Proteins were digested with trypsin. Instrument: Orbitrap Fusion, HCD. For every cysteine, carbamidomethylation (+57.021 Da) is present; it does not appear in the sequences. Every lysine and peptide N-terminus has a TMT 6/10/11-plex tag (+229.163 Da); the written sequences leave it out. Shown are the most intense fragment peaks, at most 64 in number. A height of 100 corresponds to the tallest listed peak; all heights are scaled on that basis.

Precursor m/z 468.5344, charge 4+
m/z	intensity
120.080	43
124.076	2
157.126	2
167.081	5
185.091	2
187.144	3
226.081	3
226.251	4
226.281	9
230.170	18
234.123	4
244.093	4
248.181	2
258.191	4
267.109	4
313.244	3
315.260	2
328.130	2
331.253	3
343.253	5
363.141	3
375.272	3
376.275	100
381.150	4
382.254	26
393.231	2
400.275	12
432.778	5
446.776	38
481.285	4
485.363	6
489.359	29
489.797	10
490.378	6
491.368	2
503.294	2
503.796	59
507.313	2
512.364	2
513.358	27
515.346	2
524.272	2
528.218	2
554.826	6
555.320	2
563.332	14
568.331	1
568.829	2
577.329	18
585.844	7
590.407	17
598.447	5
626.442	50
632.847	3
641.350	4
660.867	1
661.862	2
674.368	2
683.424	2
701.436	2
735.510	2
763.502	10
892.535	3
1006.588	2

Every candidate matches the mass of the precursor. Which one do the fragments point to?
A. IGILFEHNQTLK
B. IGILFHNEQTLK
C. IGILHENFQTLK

C, that is, IGILHENFQTLK. A count of matched b and y ions gives 9 for A, 10 for B and 14 for C.

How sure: very high, 99%
Ion assignments: 120.080 imm. F, 226.081 int(EN-H2O), 230.170 tag ion, 244.093 int(EN), 267.109 int(HE), 315.260 a1, 343.253 b1, 363.141 int(HEN-H2O), 376.275 y1, 381.150 int(HEN), 382.254 b5++, 400.275 b2, 446.776 b6++, 481.285 y6-H2O++, 485.363 a3, 489.359 y2, 503.796 b7++, 513.358 b3, 528.218 int(HENF), 568.331 b8-H2O++, 568.829 b8-H2O++ 13C, 577.329 b8++, 590.407 y3, 598.447 a4, 626.442 b4, 632.847 b9-NH3++, 701.436 y4-NH3, 735.510 a5, 763.502 b5, 892.535 b6, 1006.588 b7